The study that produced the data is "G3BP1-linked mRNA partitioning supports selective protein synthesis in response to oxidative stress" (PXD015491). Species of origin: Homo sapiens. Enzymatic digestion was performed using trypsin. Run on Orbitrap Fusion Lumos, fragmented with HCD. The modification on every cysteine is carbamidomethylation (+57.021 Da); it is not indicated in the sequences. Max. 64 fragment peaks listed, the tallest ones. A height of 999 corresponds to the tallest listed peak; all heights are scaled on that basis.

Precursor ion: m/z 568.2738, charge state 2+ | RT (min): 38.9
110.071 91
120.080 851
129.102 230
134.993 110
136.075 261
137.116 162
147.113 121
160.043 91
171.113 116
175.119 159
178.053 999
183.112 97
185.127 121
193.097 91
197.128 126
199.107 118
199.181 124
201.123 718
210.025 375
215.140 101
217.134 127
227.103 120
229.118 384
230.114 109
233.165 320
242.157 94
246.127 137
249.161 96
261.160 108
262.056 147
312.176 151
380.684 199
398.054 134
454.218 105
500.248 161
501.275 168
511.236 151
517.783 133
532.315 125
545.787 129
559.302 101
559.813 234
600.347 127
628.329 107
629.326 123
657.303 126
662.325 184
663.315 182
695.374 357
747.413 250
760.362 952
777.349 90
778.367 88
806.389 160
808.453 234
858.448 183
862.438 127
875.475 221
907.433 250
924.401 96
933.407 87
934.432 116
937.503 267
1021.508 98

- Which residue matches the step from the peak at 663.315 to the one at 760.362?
  A gap of 97.047 fits proline (P), residue mass 97.053.

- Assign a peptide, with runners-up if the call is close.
  DLFPYEESK[Label:13C(6)15N(2)]
ID confidence: almost certain, 99%

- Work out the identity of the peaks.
  242.157 is y2 | 500.248 is y4 | 663.315 is y5 | 760.362 is y6 | 380.684 is y6(2+) | 907.433 is y7 | 454.218 is y7(2+) | 229.118 is b2 | 137.116 is y1-H2O | 201.123 is a2 | 120.080 is Imm-F | 136.075 is Imm-Y